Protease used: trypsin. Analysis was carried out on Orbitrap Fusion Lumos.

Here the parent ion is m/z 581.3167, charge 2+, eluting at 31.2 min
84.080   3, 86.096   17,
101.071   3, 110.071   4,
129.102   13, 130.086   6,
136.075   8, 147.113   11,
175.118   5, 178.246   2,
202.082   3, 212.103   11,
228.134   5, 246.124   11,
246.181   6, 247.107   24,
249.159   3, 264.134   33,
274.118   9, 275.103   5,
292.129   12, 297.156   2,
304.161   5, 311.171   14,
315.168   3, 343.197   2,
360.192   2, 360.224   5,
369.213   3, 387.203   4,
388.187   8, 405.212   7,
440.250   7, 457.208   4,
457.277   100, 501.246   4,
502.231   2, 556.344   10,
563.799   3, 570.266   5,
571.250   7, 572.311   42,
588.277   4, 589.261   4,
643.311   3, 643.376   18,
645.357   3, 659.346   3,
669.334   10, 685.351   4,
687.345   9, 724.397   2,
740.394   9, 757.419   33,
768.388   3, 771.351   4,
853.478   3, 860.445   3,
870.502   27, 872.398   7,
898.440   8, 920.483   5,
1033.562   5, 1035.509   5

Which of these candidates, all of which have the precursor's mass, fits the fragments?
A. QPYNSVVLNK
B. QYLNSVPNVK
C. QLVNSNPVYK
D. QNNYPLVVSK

B. Count of matched b and y ions: 2 for A, 11 for B, 3 for C and 2 for D.

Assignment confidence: very high
Identified fragments:
84.080: K-NH3 immonium
86.096: L/I immonium
101.071: a1
129.102: y1-H2O
130.086: y1-NH3
136.075: Y immonium
147.113: y1
202.082: internal NS
212.103: internal PN
228.134: internal LN
246.181: y2
264.134: a2
274.118: b2-H2O
275.103: b2-NH3
292.129: b2
297.156: internal LNS-H2O
311.171: internal VPN
315.168: internal LNS
343.197: y3-NH3
360.224: y3
387.203: b3-H2O
388.187: b3-NH3
405.212: b3
440.250: y4-NH3
457.277: y4
501.246: b4-H2O
502.231: b4-NH3
556.344: y5
572.311: parent-H2O^2
588.277: b5-H2O
589.261: b5-NH3
643.376: y6
687.345: b6-H2O
740.394: y7-NH3
757.419: y7
853.478: y8-NH3
870.502: y8
898.440: b8-H2O
1033.562: y9
Further peaks fit a co-eluting peptide: KDFQLLDER, 2+, precursor 582.31. Ions: y1 175.118, y2 304.161, y5 645.357, b7 860.445, y7 920.483, y8 1035.509